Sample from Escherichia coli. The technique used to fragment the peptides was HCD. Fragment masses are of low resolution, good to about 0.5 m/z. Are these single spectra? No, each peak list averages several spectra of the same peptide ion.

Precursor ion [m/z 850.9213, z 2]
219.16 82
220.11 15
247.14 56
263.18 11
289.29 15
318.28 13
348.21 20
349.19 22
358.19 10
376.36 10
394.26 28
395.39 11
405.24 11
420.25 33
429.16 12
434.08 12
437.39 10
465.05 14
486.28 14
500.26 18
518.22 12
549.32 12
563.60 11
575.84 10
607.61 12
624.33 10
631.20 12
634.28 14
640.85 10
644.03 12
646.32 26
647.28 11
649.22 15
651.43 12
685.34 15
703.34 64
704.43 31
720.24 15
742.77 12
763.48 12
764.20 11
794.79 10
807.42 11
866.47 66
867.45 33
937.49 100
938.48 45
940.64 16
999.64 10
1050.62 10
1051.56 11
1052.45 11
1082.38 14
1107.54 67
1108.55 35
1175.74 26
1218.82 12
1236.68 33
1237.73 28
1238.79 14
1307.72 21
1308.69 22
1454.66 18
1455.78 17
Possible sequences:
- FVFAEGIAYGPEMAAK 0.99
Calculated monoisotopic mass: 1699.8280 Da; Bond coverage: 12 of 15; Taxon: Escherichia coli; Order not shown by the fragments: F1-V2, A14-K16
Peak labels: 289.29 = y3; 420.25 = y4; 549.32 = y5; 646.32 = y6; 703.34 = y7; 866.47 = y8; 937.49 = y9; 1050.62 = y10; 1107.54 = y11; 1236.68 = y12; 1307.72 = y13; 1454.66 = y14; 247.14 = b2; 394.26 = b3; 651.43 = b6; 685.34 = y7-H2O; 219.16 = a2; 807.42 = a8; 647.28 = y6 isotope; 704.43 = y7 isotope; 867.45 = y8 isotope; 938.48 = y9 isotope; 1108.55 = y11 isotope; 1237.73 = y12 isotope; 1308.69 = y13 isotope; 1455.78 = y14 isotope